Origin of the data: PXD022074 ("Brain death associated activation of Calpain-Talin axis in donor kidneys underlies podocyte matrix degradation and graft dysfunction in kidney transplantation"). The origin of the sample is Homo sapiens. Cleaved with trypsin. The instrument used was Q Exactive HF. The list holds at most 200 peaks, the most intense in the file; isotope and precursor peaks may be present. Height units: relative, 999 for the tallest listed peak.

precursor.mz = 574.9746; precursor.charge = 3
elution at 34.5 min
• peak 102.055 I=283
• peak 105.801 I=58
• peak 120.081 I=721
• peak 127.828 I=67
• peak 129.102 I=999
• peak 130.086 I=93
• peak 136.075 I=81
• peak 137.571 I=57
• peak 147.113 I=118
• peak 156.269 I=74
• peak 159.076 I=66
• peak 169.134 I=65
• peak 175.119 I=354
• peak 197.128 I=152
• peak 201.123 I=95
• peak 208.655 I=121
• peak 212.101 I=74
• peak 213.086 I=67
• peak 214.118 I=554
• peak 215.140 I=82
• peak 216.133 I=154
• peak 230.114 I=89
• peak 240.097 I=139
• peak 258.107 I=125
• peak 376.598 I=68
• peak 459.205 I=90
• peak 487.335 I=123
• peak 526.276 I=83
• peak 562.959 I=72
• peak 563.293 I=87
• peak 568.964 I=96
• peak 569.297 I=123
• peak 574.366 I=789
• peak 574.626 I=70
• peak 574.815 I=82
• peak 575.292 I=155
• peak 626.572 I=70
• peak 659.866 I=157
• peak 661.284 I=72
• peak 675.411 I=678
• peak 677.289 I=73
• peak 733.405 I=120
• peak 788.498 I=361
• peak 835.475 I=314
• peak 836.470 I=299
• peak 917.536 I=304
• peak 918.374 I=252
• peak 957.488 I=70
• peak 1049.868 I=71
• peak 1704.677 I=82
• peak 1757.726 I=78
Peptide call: QEFGESKEITSAIKR
Confidence in the match: confident
Other contenders: none found
PTMs: none; Elemental formula: C74H123N21O26; Calculated monoisotopic mass: 1721.8948 Da; Explained intensity: 48%; Cleavages seen: 8 of 14; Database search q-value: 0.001; Protein match: Methylmalonyl-CoA mutase, mitochondrial (MMUT, P22033); Location: 589-603; Protein's organism: Homo sapiens; Measured neutral mass: 1721.902 Da; Residues the ladder does not order: Q1-E2, G4-K7, T10-S11, I13-K14
Matched peaks:
y1: 175.12
y3^2: 208.66
y4: 487.34
y6: 675.41
y7: 788.50
y8: 917.54
y12^2: 659.87
y13^2: 733.41
b2: 258.11
b2-18: 240.10
b8-17: 918.37
b8-18^2: 459.21
a2: 230.11
p-18^3: 568.96
p-17^3: 569.30
internal SA: 159.08
internal IT-18: 197.13
internal IT: 215.14
internal SK: 216.13
immonium E: 102.06
immonium F: 120.08